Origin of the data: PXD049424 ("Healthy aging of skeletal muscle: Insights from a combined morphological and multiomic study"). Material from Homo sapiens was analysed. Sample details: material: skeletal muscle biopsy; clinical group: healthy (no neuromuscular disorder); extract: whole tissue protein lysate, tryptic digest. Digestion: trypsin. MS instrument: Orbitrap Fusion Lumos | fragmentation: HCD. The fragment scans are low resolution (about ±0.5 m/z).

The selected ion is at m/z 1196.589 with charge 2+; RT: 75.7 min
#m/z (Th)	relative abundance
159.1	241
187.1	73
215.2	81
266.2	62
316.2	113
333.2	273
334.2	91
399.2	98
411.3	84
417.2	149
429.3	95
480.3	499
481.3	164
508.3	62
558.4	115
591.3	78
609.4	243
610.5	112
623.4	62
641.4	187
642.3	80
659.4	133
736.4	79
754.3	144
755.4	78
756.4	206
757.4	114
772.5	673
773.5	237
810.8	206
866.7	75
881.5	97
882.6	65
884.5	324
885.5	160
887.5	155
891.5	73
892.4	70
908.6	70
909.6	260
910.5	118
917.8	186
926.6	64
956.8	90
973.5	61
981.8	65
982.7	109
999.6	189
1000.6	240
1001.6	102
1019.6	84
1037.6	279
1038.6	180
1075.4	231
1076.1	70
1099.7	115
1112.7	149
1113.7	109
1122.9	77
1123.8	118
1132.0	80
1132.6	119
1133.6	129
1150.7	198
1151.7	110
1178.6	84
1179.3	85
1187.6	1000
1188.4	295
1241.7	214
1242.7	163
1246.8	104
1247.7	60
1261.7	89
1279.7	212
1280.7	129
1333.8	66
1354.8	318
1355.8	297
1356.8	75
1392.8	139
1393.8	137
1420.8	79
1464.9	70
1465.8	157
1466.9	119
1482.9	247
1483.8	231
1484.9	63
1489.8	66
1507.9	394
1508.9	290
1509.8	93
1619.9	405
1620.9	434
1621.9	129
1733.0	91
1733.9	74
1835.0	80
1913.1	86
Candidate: ELWETLHQ(deam)LEIDKFEFGEK
Certainty: 40%
Competing matches: ELWETLHQLEIDKFEFGEK at M+1 5%
Measured neutral mass: 2391.163 Da
Marked peaks for the first candidate: 333.2 [y3] | 480.3 [y4] | 609.4 [y5] | 756.4 [y6] | 884.5 [y7] | 999.6 [y8] | 1112.7 [y9] | 1241.7 [y10] | 1354.8 [y11] | 1483.8 [y12] | 1620.9 [y13] | 1835.0 [y15] | 1132.0 [y18²⁺] | 429.3 [b3] | 558.4 [b4] | 659.4 [b5] | 772.5 [b6] | 909.6 [b7] | 1038.6 [b8] | 1151.7 [b9] | 1280.7 [b10] | 1393.8 [b11] | 1913.1 [b15] | 316.2 [y3-NH3] | 591.3 [y5-H2O] | 1465.8 [y12-H2O] | 973.5 [y16-H2O²⁺] | 411.3 [b3-H2O] | 641.4 [b5-H2O] | 891.5 [b7-H2O] | 1133.6 [b9-H2O] | 1619.9 [b13-NH3] | 215.2 [a2] | 881.5 [a7] | 1187.6 [precursor-H2O²⁺] | 159.1 [immonium W] | 481.3 [y4 13C] | 610.5 [y5 13C] | 757.4 [y6 13C] | 773.5 [b6 13C] | 885.5 [y7 13C] | 910.5 [b7 13C] | 1113.7 [y9 13C] | 1242.7 [y10 13C] | 1355.8 [y11 13C] | 1466.9 [y12-H2O 13C] | 1484.9 [y12 13C] | 1621.9 [y13 13C]